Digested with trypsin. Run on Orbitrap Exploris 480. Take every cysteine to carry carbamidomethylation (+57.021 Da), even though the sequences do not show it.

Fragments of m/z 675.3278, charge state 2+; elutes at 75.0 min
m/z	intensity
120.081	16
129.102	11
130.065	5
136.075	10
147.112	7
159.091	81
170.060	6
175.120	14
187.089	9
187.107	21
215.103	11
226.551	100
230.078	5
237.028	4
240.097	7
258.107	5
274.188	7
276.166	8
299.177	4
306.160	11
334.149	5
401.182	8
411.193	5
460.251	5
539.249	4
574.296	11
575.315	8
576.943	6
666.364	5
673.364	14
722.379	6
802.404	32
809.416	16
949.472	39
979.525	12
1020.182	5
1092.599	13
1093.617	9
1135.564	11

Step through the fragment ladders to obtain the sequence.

A precursor at m/z 675.3278 with charge 2+ means a neutral mass of 1348.641 Da.

Starting from water plus a proton (19.018), the y series reads from the C-terminus:
y1 175.120: +156.102 = R
y2 274.188: +99.068 = V
y(n) 460.251: +186.063 = perhaps W, or A + D, or E + G (order unknown)
y(n) 574.296: +114.045 = N
y(n) 673.364: +99.068 = V
y(n) 802.404: +129.040 = E
y(n) 949.472: +147.068 = F
y(n) 1135.564: +186.092 = W
Gap between the last y ion and the whole peptide (MH+): 214.08 = perhaps D + V (order unknown)

b series, N-terminal end first, starting from the mass of a proton (1.007):
b2 215.103: +214.096 = perhaps D + V (order unknown)
b3 401.182: +186.079 = W

Result: <gap 214.096>WFEVN<gap 186.063>VR, incomplete where a mass is shown.

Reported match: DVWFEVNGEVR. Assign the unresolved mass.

The gap of 214.096 is DV, calculated 214.095.
The gap of 186.063 is GE, calculated 186.064.
The whole peptide comes to 1348.641 Da, against 1348.641 measured.

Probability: 0.99
Assignments: 159.09 imm W, 949.47 y8, 802.40 y7, 187.11 a2, 120.08 imm F, 673.36 y6, 175.12 y1, 1135.56 y9, 574.30 y5, 215.10 b2, 401.18 b3, 274.19 y2, 460.25 y4